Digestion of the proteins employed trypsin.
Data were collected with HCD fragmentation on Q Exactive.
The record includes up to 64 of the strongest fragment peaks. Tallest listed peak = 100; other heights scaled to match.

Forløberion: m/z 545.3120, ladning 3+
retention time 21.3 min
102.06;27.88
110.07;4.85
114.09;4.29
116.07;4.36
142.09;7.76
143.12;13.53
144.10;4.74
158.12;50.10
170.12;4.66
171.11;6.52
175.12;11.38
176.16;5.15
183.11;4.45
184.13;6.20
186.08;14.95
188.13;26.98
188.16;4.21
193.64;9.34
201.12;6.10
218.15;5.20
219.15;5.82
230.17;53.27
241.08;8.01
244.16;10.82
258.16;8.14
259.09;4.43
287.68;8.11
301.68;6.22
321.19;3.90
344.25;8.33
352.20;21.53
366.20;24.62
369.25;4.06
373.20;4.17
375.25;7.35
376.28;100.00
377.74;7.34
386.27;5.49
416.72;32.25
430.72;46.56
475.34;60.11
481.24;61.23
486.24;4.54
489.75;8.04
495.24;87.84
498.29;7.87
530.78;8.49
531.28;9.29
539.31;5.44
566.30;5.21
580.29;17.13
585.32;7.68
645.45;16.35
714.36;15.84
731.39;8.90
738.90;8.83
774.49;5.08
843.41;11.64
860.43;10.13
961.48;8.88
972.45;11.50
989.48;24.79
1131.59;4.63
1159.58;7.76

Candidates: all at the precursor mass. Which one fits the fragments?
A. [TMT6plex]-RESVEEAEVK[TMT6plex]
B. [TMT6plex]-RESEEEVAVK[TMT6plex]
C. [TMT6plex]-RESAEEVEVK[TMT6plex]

B = [TMT6plex]-RESEEEVAVK[TMT6plex]. Number of matched b and y ions: 8 for A, 16 for B and 8 for C.

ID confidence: 99%
Explained peaks:
376.28 y1 +K[TMT6plex]
475.34 y2 +V
645.45 y4 +VA
774.49 y5 +E
386.27 b1 +[TMT6plex]-R
193.64 b1++
258.16 b2++ +E
301.68 b3++ +S
731.39 b4 +E
366.20 b4++
860.43 b5 +E
430.72 b5++
989.48 b6 +E
495.24 b6++
1159.58 b8 +VA
580.29 b8++
498.29 b2-NH3
585.32 b3-NH3
714.36 b4-NH3
843.41 b5-NH3
972.45 b6-NH3
486.24 b6-H2O++
961.48 a6
1131.59 a8
539.31 precursor-H2O+++
143.12 internal VA-CO
171.11 internal VA
241.08 internal EE-H2O
259.09 internal EE
102.06 imm. E
230.17 intact tag